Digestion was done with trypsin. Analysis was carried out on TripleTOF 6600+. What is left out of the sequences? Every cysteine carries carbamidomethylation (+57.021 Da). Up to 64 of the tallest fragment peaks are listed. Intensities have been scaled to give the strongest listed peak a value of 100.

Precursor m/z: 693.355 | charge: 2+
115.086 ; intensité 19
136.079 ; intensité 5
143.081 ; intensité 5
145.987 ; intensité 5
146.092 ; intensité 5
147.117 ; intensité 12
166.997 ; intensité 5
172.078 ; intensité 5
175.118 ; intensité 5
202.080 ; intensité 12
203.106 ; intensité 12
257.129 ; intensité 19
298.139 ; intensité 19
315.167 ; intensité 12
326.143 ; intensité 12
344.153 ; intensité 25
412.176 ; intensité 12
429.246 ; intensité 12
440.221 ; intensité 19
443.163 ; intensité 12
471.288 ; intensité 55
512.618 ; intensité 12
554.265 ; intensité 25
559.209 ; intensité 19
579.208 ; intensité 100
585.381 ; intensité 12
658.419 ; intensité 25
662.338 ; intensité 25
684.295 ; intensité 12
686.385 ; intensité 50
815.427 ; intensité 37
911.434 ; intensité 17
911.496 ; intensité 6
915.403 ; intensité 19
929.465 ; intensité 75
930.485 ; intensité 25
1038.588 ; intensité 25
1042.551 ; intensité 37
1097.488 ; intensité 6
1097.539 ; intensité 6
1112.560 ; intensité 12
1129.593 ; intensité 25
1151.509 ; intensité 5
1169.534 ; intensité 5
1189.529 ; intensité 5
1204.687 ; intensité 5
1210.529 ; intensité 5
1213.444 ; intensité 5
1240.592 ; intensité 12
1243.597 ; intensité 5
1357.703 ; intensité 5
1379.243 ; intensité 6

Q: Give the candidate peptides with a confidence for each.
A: AANSLNETNPNIK
Posterior probability: 99%

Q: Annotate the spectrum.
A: 115.086 = a2, 143.081 = b2, 257.129 = b3, 315.167 = internal NSL, 326.143 = b4-H2O, 344.153 = b4, 440.221 = b5-NH3, 471.288 = y4, 554.265 = b6-NH3, 686.385 = y6, 815.427 = y7, 915.403 = b9, 929.465 = y8, 1042.551 = y9, 1112.560 = y10-NH3, 1129.593 = y10

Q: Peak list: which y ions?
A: y4, y6, y7, y8, y9 and y10.

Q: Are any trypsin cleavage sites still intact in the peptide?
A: No.

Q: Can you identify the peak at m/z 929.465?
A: Ion: y8. m/z: 929.465. Corresponds to the last 8 residues (NETNPNIK), charge 1+.